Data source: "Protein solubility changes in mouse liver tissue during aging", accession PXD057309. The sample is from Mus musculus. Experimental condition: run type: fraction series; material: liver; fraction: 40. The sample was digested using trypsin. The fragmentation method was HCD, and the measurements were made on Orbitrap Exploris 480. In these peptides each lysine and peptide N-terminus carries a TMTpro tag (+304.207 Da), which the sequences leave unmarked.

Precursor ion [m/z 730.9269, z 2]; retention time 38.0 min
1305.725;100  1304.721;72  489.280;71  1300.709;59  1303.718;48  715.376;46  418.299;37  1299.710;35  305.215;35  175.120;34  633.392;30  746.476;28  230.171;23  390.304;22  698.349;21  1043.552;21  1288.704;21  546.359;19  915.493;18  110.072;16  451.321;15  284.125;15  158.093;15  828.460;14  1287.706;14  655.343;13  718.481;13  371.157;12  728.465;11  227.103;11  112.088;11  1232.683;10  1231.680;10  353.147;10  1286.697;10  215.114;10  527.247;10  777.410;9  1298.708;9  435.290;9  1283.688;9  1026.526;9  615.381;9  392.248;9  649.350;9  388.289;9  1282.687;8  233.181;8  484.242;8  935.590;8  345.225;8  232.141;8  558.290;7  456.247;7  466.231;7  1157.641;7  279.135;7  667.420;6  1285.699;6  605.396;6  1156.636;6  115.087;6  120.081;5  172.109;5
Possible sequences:
1. LQSLPEGSLGR - 99%
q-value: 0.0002
Source protein: Ubiquinone biosynthesis protein COQ4 homolog, mitochondrial (Coq4, Q8BGB8)
Assignments: immonium R-NH3 = 112.088, y(1)-NH3 = 158.093, y(1) = 175.120, y(2)-NH3 = 215.114, y(2) = 232.141, internal PEG = 284.125, cleaved tag = 305.215, y(3) = 345.225, internal PEGS = 371.157, a(1) = 390.304, b(1) = 418.299, internal PEGSL = 484.242, y(5) = 489.280, b(2) = 546.359, a(3) = 605.396, b(3)-H2O = 615.381, b(3) = 633.392, y(7)-NH3 = 698.349, y(7) = 715.376, a(4) = 718.481, b(4)-H2O = 728.465, b(4) = 746.476, y(8) = 828.460, y(9) = 915.493, y(10)-NH3 = 1026.526, y(10) = 1043.552